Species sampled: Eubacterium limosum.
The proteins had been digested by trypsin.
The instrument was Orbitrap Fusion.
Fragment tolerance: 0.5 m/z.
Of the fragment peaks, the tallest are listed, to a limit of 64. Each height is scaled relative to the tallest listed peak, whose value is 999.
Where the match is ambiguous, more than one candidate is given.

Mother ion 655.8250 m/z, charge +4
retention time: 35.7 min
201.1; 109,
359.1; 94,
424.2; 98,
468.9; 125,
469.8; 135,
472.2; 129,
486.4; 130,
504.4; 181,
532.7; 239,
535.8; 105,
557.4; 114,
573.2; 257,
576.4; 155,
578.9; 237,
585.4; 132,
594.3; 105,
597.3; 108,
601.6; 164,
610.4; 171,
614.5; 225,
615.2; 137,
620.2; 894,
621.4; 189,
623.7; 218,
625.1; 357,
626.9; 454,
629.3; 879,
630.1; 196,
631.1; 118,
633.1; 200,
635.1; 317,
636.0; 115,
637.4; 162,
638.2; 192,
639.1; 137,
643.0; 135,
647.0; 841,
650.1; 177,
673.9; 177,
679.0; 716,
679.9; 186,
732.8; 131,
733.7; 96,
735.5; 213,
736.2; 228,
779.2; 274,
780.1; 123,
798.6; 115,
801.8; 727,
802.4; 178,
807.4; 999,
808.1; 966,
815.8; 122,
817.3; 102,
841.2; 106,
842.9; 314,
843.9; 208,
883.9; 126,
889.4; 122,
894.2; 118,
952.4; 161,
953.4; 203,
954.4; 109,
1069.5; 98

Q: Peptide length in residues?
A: It has 24 residues.

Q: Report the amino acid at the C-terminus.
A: Arginine, symbol R.

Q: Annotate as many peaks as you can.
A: 201.1 b2, 468.9 b8 2+, 504.4 b9 2+, 576.4 b11 2+, 578.9 y10 2+, 614.5 y11 2+, 633.1 b12 2+, 679.0 y12 2+, 732.8 b14 2+, 735.5 y13 2+, 779.2 y14 2+, 807.4 y15 2+, 842.9 y16 2+, 889.4 b17 2+, 953.4 b18 2+

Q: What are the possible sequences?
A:
* AEEKSEDM[Oxidation]AGSIEAVVDKLEGQLR [99%]